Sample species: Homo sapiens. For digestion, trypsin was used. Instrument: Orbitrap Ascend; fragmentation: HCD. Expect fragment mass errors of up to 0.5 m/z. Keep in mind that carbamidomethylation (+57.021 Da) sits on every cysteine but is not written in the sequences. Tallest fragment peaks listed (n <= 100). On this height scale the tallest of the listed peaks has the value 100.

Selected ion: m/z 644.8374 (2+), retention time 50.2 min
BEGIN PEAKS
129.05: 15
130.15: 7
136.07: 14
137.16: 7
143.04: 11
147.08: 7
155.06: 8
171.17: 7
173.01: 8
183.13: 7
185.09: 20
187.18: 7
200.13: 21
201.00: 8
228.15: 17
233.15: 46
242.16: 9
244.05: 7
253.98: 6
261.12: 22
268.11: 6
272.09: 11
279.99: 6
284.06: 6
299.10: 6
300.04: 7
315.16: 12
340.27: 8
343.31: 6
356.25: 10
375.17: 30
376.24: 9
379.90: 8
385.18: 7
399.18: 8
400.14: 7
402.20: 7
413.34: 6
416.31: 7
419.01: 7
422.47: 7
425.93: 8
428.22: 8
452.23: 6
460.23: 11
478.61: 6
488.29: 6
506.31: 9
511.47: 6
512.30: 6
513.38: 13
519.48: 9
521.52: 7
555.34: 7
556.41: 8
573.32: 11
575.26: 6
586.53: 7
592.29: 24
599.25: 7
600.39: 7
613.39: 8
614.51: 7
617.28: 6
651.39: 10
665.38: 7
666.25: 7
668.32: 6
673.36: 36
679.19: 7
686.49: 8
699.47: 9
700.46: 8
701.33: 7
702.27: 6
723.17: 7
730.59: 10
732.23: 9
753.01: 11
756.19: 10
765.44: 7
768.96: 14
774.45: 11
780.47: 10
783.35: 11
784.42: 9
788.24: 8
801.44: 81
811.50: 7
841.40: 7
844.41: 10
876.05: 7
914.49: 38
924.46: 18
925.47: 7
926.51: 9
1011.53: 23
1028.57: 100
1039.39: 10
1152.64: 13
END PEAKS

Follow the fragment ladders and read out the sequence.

The precursor at m/z 644.8374, charge 2+, has a neutral mass of 1287.660 Da.

y ladder, starting at 19.018 for water plus a proton, read from the C-terminus:
y? 185.09: +166.07 = unidentified residues
y? 272.09: +87.00 = S
y? 385.18: +113.09 = L/I
y? 513.38: +128.20 = K/Q
y? 673.36: +159.98 = C(+57.02)
y? 801.44: +128.08 = K/Q
y? 914.49: +113.05 = L/I
y? 1028.57: +114.08 = N
Remaining mass between the last y ion and MH+: 260.10 = a mass that would fit E + M, or F + L/I, or L/I + M(+15.99), or P + Y

b-ion ladder, read starting at the N-terminus, from a single proton (1.007):
b2 261.12: +260.11 = a mass that would fit E + M, or F + L/I, or L/I + M(+15.99), or P + Y
b3 375.17: +114.05 = N
b4 488.29: +113.12 = L/I

Together the steps give {260.11}NL(K/Q)C(K/Q)LS{166.07}, with each open stretch written as its mass. L is written for L/I.

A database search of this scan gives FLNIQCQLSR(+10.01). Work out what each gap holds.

The gap of 260.11 is FL, calculated 260.152.
The gap of 166.07 is R(+10.01), calculated 166.109.
Its calculated mass is 1287.663 Da, and the precursor gives 1287.660.

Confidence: 0.99
Annotation: 185.09 = y1, 233.15 = a2, 261.12 = b2, 272.09 = y2, 375.17 = b3, 376.24 = b3 M+1, 385.18 = y3, 460.23 = a4, 488.29 = b4, 513.38 = y4, 599.25 = b5-NH3, 673.36 = y5, 783.35 = y6-H2O, 801.44 = y6, 914.49 = y7, 1011.53 = y8-NH3, 1028.57 = y8